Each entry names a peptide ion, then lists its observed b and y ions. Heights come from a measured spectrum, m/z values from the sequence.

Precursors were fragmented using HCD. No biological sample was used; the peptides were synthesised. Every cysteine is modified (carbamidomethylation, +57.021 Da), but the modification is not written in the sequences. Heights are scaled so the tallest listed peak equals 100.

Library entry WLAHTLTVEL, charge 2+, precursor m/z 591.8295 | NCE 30
132.102	100	y1
300.171	10	b2
360.213	7	y3
412.227	20	b7++
461.761	5	b8++
508.267	17	b4
526.282	7	b9++
609.314	22	b5
722.398	29	b6
823.446	68	b7
883.488	5	y8
922.515	46	b8
1051.557	41	b9

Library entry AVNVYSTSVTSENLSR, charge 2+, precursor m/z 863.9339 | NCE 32
171.113	24	b2
175.119	6	y1
262.151	7	y2
285.156	100	b3
375.235	3	y3
384.224	29	b4
453.238	3	y8++
489.278	12	y4
547.287	4	b5
618.321	5	y5
634.320	2	b6
705.353	14	y6
806.400	37	y7
905.469	17	y8
992.501	27	y9
1093.548	23	y10
1180.580	53	y11
1343.644	54	y12
1442.712	7	y13
1556.755	2	y14

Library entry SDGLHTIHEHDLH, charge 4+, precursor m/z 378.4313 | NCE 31
156.077	100	y1
203.066	1	b2
260.088	2	b3
261.127	2	y4++
263.121	2	y6+++
269.161	27	y2
300.816	1	y7+++
306.143	1	b6++
334.498	2	y8+++
384.188	9	y3
394.178	64	y6++
450.720	13	y7++
501.244	12	y8++
510.231	17	b5
521.247	13	y4
611.278	2	b6
650.289	15	y5
724.362	3	b7
787.348	11	y6

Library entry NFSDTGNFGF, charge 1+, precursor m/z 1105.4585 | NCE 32
166.086	7	y1
223.108	4	y2
262.119	100	b2
349.151	17	b3
370.176	14	y3
464.178	16	b4
565.225	11	b5
622.247	42	b6
736.290	11	b7
883.358	9	b8

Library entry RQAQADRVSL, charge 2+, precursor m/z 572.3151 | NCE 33
132.102	13	y1
219.134	44	y2
278.154	2	b5++
285.167	9	b2
318.202	3	y3
335.667	3	b6++
356.204	8	b3
413.718	80	b7++
463.252	14	b8++
474.303	87	y4
484.263	27	b4
494.265	2	y9++
506.768	36	b9++
555.300	35	b5
589.330	5	y5
660.367	9	y6
670.327	100	b6
788.426	9	y7
859.463	34	y8
987.522	39	y9

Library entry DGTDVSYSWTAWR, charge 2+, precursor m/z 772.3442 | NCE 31
173.056	7	b2
175.119	13	y1
274.103	12	b3
361.198	7	y2
389.130	26	b4
432.235	8	y3
488.199	5	b5
533.283	13	y4
575.231	2	b6
719.362	16	y5
806.394	37	y6
969.458	36	y7
1056.490	100	y8
1155.558	20	y9
1270.585	13	y10

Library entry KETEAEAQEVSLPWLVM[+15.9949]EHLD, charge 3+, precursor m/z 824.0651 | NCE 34
134.045	5	y1
247.129	15	y2
380.180	15	b7++
384.188	29	y3
444.209	17	b8++
488.235	10	b4
508.730	33	b9++
513.230	18	y4
559.272	16	b5
578.279	100	y9++
601.780	20	b11++
634.821	11	y10++
660.266	23	y5
688.315	47	b6
759.334	59	y6
856.430	10	b15++
872.418	38	y7
887.411	45	b8
1016.453	58	b9
1058.498	17	y8
1115.521	14	b10
1155.550	86	y9
1202.554	17	b11
1268.634	8	y10
1315.638	16	b12

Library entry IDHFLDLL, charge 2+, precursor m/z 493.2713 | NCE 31
132.102	59	y1
229.118	4	b2
245.186	13	y2
366.177	19	b3
371.182	11	b6++
427.724	2	b7++
513.246	32	b4
626.330	14	b5
741.357	100	b6
854.441	32	b7

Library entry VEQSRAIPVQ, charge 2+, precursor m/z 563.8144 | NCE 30
147.076	72	y1
229.118	9	b2
246.145	7	y2
336.177	2	b6++
343.198	71	y3
392.719	5	b7++
441.246	14	b8++
456.282	1	y4
490.780	1	b9++
600.310	2	b5
671.347	11	b6
770.452	6	y7
784.431	100	b7
881.484	4	b8
898.510	16	y8
980.552	38	b9
1027.553	2	y9

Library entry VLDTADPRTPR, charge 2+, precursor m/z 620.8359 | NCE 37
175.119	3	y1
213.160	2	b2
272.172	2	y2
313.690	100	y5++
328.187	2	b3
373.219	2	y3
457.246	6	y8++
571.302	1	y10++
626.373	8	y5